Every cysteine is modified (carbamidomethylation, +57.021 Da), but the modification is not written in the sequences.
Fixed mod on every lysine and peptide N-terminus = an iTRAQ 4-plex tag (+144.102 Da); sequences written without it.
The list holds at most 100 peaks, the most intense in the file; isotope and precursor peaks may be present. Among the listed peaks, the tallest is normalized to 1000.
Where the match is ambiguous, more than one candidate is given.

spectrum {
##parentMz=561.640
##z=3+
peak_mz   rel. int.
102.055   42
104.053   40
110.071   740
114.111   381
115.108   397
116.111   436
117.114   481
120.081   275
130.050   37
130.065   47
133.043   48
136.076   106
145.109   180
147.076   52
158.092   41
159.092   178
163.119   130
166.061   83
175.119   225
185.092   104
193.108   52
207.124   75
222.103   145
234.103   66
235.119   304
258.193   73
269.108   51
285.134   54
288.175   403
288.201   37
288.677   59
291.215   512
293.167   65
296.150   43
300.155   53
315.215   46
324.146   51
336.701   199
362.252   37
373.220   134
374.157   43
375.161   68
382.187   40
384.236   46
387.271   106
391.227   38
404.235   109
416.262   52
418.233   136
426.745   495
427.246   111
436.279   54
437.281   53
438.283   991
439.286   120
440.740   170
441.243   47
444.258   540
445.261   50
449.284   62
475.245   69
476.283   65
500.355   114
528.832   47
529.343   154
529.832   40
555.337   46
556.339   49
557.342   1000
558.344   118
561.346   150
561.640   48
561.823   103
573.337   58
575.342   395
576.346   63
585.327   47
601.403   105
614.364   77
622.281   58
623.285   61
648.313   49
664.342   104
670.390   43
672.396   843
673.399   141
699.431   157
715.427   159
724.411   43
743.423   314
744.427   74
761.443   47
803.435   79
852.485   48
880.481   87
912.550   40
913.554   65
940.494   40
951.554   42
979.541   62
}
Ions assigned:
  557.342 b4
  438.283 y2
  672.396 y4
  110.071 Imm-H
  444.258 b3
  291.215 y1
  117.114 reporter ion
  116.111 reporter ion
  288.175 y3(2+)
  115.108 reporter ion
  575.342 y3
  114.111 reporter ion
  743.423 b5
  235.119 PH internal
  120.081 Imm-F
  336.701 y4(2+)
  145.109 intact tag
  159.092 Imm-W
  440.740 b6(2+)
  715.427 a5
  529.343 a4
  673.399 y4 isotope
  373.220 b2
  439.286 y2 isotope
  558.344 b4 isotope
  880.481 b6
  803.435 y5
  207.124 PH-CO internal
  744.427 b5 isotope
  258.193 b1
  576.346 y3 isotope
  288.677 y3(2+) isotope
  285.134 HF internal
  300.155 DAL internal
  416.262 a3
  269.108 HM internal
  324.146 WH internal
  445.261 b3 isotope
  561.640 parent(3+)
  852.485 a6
  441.243 b6(2+) isotope
  296.150 WH-CO internal
  940.494 y6
  104.053 Imm-M
  382.187 PHF internal
Ranking:
1. LDALWHMPHFK: high, 99%
PTMs: only the fixed ones; Theoretical neutral mass: 1681.9006 Da; Matched intensity: 71%; Backbone bonds with an ion: 10 of 10; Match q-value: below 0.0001; Order not shown by the fragments: none

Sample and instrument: The sample was taken from Mus musculus. Conditions of this sample: material: sperm; itraq mix: Cmtm4 knockout and wild type. Peptides were generated by digestion with trypsin. Instrument for these spectra: Q Exactive.